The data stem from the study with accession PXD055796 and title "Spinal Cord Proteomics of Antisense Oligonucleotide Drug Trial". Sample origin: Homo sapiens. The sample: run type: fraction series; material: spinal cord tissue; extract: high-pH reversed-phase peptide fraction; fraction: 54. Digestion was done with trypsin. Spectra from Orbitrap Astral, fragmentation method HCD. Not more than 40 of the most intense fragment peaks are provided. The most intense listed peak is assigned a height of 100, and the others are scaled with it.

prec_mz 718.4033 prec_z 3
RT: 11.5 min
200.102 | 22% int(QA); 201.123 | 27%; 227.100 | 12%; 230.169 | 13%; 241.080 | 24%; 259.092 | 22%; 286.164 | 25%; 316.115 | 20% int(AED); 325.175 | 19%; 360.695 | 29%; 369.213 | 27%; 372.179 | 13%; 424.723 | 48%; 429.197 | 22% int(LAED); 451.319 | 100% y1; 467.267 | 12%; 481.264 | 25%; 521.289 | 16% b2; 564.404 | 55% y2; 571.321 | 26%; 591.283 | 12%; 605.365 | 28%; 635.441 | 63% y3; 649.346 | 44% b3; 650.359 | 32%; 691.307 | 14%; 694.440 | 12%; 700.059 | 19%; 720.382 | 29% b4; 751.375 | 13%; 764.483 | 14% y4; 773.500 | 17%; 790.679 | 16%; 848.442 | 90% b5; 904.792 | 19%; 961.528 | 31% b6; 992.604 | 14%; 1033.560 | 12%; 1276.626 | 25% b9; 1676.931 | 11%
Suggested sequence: [TMTpro]-DTQAQLAEDIEALK[TMTpro], probability 99%
Theoretical neutral mass: 2152.1873 Da; Intensity explained: 49%; Species: Homo sapiens; Observed mass: 2152.188 Da